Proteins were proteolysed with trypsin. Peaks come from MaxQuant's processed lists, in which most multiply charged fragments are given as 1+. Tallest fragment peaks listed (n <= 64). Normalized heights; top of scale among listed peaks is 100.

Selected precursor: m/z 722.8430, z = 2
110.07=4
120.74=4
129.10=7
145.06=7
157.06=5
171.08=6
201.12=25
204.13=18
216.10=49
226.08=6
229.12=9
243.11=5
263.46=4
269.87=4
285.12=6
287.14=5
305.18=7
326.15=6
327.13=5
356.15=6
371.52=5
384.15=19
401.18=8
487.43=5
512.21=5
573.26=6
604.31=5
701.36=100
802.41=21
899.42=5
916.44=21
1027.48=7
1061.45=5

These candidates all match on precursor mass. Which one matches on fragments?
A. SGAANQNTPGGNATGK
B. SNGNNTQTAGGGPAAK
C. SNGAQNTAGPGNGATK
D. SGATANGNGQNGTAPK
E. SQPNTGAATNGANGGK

Candidate A. Matching b and y ions: 10 for A, 0 for B, 1 for C, 2 for D and 2 for E.

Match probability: 99%
What each peak is: y2 = 204.13, y3 = 305.18, y7 = 604.31, y8 = 701.36, y9 = 802.41, y10 = 916.44, b2 = 145.06, b3 = 216.10, b4 = 287.14, b5 = 401.18, y1-H2O = 129.10, y10-NH3 = 899.42, y11-NH3 = 1027.48, b5-NH3 = 384.15, b6-NH3 = 512.21, int NQ = 243.11, int PGGN = 326.15